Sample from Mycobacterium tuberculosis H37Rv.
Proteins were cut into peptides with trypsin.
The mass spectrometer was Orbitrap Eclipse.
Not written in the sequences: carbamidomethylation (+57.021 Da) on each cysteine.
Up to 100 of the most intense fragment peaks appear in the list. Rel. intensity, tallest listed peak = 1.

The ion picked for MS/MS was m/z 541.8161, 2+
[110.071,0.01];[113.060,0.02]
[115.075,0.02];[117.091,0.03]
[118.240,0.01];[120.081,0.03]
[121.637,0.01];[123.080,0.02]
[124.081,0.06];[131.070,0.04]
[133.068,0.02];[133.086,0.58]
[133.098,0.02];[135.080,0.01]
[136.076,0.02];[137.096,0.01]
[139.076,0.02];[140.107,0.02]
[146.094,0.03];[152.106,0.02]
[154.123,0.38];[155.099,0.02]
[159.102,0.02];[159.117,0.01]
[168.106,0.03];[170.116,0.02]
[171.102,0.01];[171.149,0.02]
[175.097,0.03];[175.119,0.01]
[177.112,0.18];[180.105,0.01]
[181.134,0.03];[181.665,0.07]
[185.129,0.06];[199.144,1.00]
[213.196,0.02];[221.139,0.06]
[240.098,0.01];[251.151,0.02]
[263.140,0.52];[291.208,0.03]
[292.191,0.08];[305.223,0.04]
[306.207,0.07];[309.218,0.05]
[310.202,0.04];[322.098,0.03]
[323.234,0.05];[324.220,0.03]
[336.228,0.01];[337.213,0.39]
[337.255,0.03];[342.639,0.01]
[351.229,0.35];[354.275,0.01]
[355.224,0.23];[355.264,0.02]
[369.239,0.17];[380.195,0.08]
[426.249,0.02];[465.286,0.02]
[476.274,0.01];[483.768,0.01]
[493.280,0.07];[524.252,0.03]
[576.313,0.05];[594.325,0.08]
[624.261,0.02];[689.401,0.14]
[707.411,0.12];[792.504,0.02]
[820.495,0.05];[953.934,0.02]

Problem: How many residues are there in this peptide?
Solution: Length: 9 residues.

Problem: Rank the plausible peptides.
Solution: EIHLTLIPF (95%)

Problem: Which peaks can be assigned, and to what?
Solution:
y_2 263.140
b_3 380.195
b_4 493.280
b_5 594.325
b_6 707.411
b_7 820.495
b_5-H2O 576.313
b_6-H2O 689.401
a_4 465.286
a_7 792.504
immonium H 110.071
immonium F 120.081

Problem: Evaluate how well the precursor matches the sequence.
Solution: The error is +0.4 ppm relative to the theoretical m/z of 541.8159.

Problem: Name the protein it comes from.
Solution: Restriction endonuclease (Rv3190c, O53336), residues 399 to 407.